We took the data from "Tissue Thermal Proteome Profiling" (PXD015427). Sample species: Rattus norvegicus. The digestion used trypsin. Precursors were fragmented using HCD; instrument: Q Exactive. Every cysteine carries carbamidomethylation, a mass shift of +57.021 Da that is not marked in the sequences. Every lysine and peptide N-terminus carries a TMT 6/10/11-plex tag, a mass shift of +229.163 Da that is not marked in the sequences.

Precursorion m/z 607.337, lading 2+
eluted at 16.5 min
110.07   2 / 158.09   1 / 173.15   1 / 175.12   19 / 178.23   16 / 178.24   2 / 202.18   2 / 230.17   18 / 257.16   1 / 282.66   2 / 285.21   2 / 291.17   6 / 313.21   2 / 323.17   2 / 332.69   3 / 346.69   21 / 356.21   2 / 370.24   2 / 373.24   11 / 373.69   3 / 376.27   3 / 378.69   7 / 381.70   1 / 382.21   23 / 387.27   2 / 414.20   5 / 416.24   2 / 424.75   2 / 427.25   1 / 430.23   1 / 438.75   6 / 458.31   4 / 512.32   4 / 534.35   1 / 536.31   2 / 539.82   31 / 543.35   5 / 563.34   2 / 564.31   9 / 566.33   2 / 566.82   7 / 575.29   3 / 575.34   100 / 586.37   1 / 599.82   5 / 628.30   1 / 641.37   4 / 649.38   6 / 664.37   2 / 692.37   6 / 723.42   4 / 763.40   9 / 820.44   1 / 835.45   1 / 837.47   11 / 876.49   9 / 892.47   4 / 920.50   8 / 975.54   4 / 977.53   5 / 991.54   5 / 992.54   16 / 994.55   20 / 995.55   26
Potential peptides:
* M(+15.99)NHQALVR (high)
Monoisotopic mass: 1212.6600 Da
Explained intensity: 44%
Bonds covered: 6 of 7
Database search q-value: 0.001
Species: Rattus norvegicus
Neutral mass: 1212.659 Da
Residues whose order the peaks leave open: L6-V7
Fragment annotation: {"y1": 175.12, "y3": 387.27, "y4": 458.31, "y5": 586.37, "y6": 723.42, "y7": 837.47, "b3": 628.30, "b4(2+)": 378.69, "b5(2+)": 414.20, "y1-NH3": 158.09, "y2-NH3": 257.16, "y3-NH3": 370.24, "y7-NH3": 820.44, "b2-CH4SO": 427.25, "b3-CH4SO": 564.31, "b4-CH4SO": 692.37, "b5-CH4SO": 763.40, "b6-CH4SO": 876.49, "prec-CH4SO(2+)": 575.34, "immonium H": 110.07, "tag ion": 230.17}